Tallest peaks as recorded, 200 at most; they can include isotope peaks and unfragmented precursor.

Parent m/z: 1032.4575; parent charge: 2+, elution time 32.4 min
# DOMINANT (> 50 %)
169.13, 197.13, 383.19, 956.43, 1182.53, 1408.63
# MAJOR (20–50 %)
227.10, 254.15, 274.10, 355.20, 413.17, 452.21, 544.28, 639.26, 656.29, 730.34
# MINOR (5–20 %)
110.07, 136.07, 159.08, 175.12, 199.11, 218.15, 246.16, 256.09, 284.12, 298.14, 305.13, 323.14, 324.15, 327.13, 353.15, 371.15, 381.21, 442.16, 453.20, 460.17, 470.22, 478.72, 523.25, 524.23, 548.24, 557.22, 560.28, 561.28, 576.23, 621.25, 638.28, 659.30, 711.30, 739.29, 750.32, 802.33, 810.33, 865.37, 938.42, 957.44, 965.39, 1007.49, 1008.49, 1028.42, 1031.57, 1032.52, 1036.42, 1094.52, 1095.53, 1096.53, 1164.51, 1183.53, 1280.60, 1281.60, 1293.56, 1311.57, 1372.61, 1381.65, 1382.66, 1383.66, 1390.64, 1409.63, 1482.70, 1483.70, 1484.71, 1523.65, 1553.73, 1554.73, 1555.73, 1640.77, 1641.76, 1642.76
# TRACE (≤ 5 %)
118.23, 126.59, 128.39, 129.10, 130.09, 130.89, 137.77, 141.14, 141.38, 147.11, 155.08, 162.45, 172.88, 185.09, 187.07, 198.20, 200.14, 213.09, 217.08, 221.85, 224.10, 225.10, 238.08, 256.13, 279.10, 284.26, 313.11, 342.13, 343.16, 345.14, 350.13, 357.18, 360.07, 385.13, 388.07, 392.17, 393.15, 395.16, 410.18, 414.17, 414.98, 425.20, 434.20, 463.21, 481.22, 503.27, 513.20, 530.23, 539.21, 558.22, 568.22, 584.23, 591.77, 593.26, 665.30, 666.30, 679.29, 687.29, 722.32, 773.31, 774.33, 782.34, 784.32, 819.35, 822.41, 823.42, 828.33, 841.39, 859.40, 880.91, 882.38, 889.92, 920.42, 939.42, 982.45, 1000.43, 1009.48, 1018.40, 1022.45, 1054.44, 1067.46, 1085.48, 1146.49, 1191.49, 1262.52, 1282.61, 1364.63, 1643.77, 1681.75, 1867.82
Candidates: {"[Delta:H(2)C(2)]-VAGESADPEPEPEADYYAK": "85%"}
PTMs: an acetaldehyde adduct on the N-terminus
Monoisotopic mass: 2062.9007 Da
Share of listed intensity explained: 64%
Cleavages seen: 16 of 18
From protein: Transforming growth factor beta-1 proprotein (Tgfb1, P04202)
Organism: Mus musculus
Order not shown by the fragments: V1-A2, P12-E13
Ions assigned:
m/z 1182.53: y10
m/z 956.43: y8
m/z 1408.63: y12
m/z 197.13: b2
m/z 169.13: a2
m/z 383.19: b4
m/z 254.15: b3
m/z 227.10: internal PE
m/z 452.21: b5-H2O
m/z 413.17: internal ADPE
m/z 355.20: a4
m/z 274.10: internal GES
m/z 544.28: y4
m/z 730.34: y6
m/z 656.29: b7
m/z 639.26: internal PEPEAD
m/z 453.20: internal PEPE
m/z 470.22: b5
m/z 659.30: y5
m/z 298.14: internal PEA
m/z 739.29: internal PEADYY
m/z 442.16: internal DYY
m/z 218.15: y2
m/z 199.11: internal PE-CO
m/z 1409.63: y12+i
m/z 381.21: y3
m/z 576.23: internal PEADY
m/z 1523.65: y13
m/z 938.42: y8-H2O
m/z 523.25: b6-H2O
m/z 284.12: internal ADP
m/z 1311.57: y11
m/z 957.44: y8+i
m/z 1183.53: y10+i
m/z 324.15: internal PEP
m/z 638.28: b7-H2O
m/z 1164.51: y10-H2O
m/z 371.15: internal SADP
m/z 1293.56: y11-H2O
m/z 256.09: internal GES-H2O
m/z 524.23: internal PEPEA
m/z 136.07: Y immonium
m/z 159.08: internal SA
m/z 1085.48: y9
m/z 591.77: y10²⁺
m/z 147.11: y1
m/z 187.07: internal GE
m/z 1067.46: y9-H2O
m/z 679.29: internal PEPEPE
m/z 129.10: y1-H2O
m/z 414.17: internal ADPE+i
m/z 350.13: internal ADY
m/z 939.42: y8-H2O+i
m/z 882.38: b9
m/z 345.14: internal AGES
m/z 279.10: internal DY
m/z 213.09: internal DP
m/z 513.20: internal ADYY
m/z 130.09: y1-NH3
m/z 342.13: internal DPE
m/z 200.14: y2-H2O
m/z 217.08: internal ES

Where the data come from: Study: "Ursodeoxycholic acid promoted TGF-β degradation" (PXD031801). Sample from Mus musculus. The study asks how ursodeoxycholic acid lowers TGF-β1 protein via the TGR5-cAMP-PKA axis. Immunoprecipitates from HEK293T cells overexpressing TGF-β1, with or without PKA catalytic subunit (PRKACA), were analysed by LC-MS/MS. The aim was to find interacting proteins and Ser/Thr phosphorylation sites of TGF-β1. Experimental condition: strain: HEK293T; material: immunoprecipitate from cells. The peptides result from digestion with trypsin. The mass spectrometer used was Orbitrap Fusion Lumos, with HCD as the fragmentation method.